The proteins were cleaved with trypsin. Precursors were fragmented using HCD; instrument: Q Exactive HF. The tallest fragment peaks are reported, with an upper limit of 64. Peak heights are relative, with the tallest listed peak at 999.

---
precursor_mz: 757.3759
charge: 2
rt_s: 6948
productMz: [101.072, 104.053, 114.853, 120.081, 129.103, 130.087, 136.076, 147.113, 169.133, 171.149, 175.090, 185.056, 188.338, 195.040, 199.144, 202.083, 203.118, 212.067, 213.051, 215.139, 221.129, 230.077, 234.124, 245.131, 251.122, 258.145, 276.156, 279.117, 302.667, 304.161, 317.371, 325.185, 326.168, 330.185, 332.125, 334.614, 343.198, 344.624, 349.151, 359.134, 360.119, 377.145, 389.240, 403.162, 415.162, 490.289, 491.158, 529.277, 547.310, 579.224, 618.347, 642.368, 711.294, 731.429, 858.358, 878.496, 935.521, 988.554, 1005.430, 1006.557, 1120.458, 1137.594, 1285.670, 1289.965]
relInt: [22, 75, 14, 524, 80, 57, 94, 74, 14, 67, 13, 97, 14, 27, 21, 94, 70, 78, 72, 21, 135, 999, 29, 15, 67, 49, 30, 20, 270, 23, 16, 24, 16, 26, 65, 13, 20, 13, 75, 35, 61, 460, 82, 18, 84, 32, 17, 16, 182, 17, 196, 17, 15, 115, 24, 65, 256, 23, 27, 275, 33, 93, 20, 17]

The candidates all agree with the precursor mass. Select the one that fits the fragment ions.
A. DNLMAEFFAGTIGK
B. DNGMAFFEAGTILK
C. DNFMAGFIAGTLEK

C

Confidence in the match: 99%
Peak labels: 104.053 (Imm-M), 120.081 (Imm-F), 129.103 (y1-H2O), 130.087 (y1-NH3), 147.113 (y1), 202.083 (a2), 212.067 (b2-H2O), 213.051 (b2-NH3), 215.139 (internal-TL), 230.077 (b2), 251.122 (internal-FM-CO), 258.145 (y2-H2O), 276.156 (y2), 279.117 (internal-FM), 343.198 (internal-IAGT), 349.151 (a3), 359.134 (b3-H2O), 360.119 (b3-NH3), 377.145 (b3), 389.240 (y3), 490.289 (y4), 491.158 (b4-NH3), 547.310 (y5), 579.224 (b5), 618.347 (y6), 731.429 (y7), 878.496 (y8), 935.521 (y9), 988.554 (y10-H2O), 1006.557 (y10), 1137.594 (y11)